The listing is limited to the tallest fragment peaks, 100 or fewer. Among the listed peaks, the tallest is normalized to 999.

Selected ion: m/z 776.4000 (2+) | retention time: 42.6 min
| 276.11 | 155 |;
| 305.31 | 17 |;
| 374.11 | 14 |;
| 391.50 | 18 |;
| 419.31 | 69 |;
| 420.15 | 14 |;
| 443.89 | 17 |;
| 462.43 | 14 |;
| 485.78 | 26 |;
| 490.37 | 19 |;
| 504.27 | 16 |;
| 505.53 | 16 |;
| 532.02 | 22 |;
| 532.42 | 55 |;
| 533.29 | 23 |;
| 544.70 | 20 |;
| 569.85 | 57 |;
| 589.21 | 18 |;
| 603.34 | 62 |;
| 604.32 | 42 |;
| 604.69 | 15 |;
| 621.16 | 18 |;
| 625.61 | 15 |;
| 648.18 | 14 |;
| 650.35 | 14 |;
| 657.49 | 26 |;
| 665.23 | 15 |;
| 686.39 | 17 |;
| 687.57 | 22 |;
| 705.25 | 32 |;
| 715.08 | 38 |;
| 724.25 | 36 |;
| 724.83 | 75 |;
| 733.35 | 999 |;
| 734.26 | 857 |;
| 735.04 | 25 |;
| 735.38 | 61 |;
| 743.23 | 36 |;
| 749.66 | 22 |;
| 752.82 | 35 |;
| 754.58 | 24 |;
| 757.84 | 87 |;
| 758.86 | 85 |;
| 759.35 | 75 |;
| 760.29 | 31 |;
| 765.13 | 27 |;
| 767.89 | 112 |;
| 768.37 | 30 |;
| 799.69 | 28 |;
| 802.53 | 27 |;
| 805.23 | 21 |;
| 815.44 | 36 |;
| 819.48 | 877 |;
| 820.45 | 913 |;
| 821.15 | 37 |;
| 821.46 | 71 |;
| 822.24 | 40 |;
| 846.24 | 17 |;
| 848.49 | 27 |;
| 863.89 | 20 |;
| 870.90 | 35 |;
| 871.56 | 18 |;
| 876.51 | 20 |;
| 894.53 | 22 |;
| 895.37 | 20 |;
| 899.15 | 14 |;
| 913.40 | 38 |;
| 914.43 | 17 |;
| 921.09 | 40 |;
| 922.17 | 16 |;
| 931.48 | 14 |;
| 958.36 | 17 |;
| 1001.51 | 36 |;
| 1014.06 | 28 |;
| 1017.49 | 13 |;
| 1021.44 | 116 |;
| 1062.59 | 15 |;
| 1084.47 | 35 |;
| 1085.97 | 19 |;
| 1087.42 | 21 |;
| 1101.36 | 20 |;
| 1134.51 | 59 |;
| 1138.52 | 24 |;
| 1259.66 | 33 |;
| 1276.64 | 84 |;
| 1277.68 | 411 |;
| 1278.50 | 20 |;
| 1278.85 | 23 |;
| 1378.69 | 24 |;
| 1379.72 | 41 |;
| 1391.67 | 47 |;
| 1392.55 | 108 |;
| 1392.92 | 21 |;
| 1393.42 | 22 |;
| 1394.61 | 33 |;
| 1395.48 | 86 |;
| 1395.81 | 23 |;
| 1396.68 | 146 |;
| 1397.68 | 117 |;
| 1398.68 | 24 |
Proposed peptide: [TMTpro]-NIATDPTGSDTR
Confidence in the match: near certain, 99%
PTMs: a TMTpro tag on the N-terminus; Chemical formula: C57[13C]7H107N17[15N]2O25; Intensity explained: 32%; Cleavages seen: 6 of 11; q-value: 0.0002; Taxon: Streptomyces formicae; Residues the ladder does not order: P6-D10, T11-R12
Peaks accounted for:
* 733.35 = y7
* 819.48 = b5
* 276.11 = y2
* 1276.64 = b10
* 419.31 = b1
* 603.34 = b3
* 532.42 = b2
* 1259.66 = b10-17
* 848.49 = y8
* 802.53 = b5-17
* 533.29 = b2 13C
* 420.15 = b1 13C

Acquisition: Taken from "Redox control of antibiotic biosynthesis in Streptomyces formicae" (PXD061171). Organism(s): Streptomyces formicae. Conditions of this sample: material: whole-cell biomass; medium: SFM agar; time: 5 days growth. Cleaved with trypsin. Which instrument and fragmentation? Orbitrap Eclipse and CID. Fragment masses are of low resolution, good to about 0.5 m/z.